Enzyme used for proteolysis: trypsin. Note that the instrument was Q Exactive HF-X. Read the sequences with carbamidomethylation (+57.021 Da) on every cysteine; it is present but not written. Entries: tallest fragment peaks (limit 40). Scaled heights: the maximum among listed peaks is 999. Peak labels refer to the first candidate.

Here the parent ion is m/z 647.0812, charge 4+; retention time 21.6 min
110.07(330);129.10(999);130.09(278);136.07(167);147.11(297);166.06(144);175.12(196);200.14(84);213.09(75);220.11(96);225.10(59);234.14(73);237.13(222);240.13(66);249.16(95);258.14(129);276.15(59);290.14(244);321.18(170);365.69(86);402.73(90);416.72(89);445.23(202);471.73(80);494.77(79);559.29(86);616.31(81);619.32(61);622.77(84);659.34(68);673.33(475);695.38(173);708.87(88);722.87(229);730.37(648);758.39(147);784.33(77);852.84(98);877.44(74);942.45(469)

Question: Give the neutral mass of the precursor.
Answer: 2584.296 Da, obtained as 4 × (m/z − 1.00728).

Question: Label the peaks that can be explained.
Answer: [(175.12, "y(1) +R"), (730.37, "y(6)"), (365.69, "y(6)^2"), (942.45, "y(8) +PD"), (471.73, "y(8)^2"), (877.44, "y(17)^2"), (695.38, "b(7)"), (416.72, "b(8)^2 +H"), (445.23, "b(9)^2 +G"), (494.77, "b(10)^2 +V"), (559.29, "b(11)^2 +E"), (616.31, "b(13)^2 +GG"), (673.33, "b(14)^2 +N"), (722.87, "b(15)^2 +V"), (758.39, "b(16)^2 +A"), (619.32, "b(19)^3 +KPD"), (200.14, "int AK"), (213.09, "int PD"), (110.07, "Imm-H")]

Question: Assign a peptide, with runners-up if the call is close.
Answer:
- ARAPELGHGVEGGNVAKPDPEVTER (prob. 99%)

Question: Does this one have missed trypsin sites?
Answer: The enzyme failed to cut after R2, giving a count of 1.

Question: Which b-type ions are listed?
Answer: b7, b8, b9, b10, b11, b13, b14, b15, b16 and b19.

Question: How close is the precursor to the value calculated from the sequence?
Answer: We calculate m/z 647.0821, so the error is -1.4 ppm.

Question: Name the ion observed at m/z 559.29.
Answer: It is b(11)^2 at m/z 559.29: the first 11 residues (ARAPELGHGVE), charge 2+.